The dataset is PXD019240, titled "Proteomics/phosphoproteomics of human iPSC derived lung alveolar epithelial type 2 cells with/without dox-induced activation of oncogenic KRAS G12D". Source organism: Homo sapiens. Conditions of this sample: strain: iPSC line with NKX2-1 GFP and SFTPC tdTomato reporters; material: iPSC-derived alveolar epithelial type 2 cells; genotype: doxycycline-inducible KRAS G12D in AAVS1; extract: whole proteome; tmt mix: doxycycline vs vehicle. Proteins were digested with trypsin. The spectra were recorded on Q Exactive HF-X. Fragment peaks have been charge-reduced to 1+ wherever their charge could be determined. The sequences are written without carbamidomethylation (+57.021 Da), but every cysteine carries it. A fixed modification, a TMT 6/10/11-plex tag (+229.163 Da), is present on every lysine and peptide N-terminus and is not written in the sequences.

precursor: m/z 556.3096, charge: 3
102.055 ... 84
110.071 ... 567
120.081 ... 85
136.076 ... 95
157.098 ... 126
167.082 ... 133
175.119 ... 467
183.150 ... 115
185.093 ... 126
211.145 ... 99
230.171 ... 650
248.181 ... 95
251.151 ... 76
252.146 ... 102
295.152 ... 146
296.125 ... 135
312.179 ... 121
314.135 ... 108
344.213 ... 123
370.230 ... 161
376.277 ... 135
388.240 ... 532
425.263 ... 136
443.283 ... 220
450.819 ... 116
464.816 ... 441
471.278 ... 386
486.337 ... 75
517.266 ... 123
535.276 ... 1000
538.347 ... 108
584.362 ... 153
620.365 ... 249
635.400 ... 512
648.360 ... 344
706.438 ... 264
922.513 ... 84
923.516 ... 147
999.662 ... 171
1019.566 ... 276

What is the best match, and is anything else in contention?
* GTM[Oxidation]IPSEAPLLHR	99%

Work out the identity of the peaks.
- b3+, 535.28
- intact tag, 230.17
- Imm-H, 110.07
- b2+, 388.24
- y5+, 635.40
- y1+, 175.12
- b3-CH4SO+, 471.28
- b4+, 648.36
- y9+, 1019.57
- y6+, 706.44
- a4+, 620.37
- b2-H2O+, 370.23
- b4-CH4SO+, 584.36
- y2-NH3+, 295.15
- y3+, 425.26
- int(PSE-H2O), 296.13
- int(PS-H2O), 167.08
- int(PS-CO), 157.10
- int(PS), 185.09
- b3-H2O+, 517.27
- y2+, 312.18
- int(IP-CO), 183.15
- y4+, 538.35
- int(PSE), 314.14
- int(IP), 211.15
- y8+, 922.51
- Imm-E, 102.06
- int(LH), 251.15

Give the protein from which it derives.
Large ribosomal subunit protein uL24m (MRPL24, Q96A35), residues 106 to 118.

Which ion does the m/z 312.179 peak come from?
At m/z 312.179 the ion is y2+, which denotes the last 2 residues (HR), charge 1+.

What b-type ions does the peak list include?
b2, b3 and b4.

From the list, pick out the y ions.
y1, y2, y3, y4, y5, y6, y8 and y9.